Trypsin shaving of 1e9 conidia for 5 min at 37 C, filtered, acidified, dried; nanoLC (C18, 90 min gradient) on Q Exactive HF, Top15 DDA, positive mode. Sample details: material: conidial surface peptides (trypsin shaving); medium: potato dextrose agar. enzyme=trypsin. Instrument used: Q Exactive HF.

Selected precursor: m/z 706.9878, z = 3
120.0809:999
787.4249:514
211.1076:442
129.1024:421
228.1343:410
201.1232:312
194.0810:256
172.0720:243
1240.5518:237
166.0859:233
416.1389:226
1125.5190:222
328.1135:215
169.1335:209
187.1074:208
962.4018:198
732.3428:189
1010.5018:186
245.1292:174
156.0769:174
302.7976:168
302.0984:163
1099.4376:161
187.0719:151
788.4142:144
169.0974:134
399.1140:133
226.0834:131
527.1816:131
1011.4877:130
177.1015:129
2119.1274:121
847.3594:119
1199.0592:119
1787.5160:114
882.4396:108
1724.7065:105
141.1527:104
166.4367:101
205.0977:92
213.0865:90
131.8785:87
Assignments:
120.0809 → imm(F)
166.0859 → y1
211.1076 → b2-17
228.1343 → b2
302.0984 → GED internal
416.1389 → NGED internal
882.4396 → y7
1010.5018 → y8
1125.5190 → y9
1240.5518 → y10
Likeliest peptide: VQNGEDVHDDQGRQFDIF (confidence 90%)
Calculated monoisotopic mass: 2117.9403 Da
Matched intensity: 37%
Cleavages seen: 6 of 17
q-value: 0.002
Protein match: Thioredoxin reductase, putative (NFIA_038570, A1CZW3)
Precursor neutral mass: 2117.942 Da
Residues whose order the peaks leave open: V1-Q2, N3-H8, G12-I17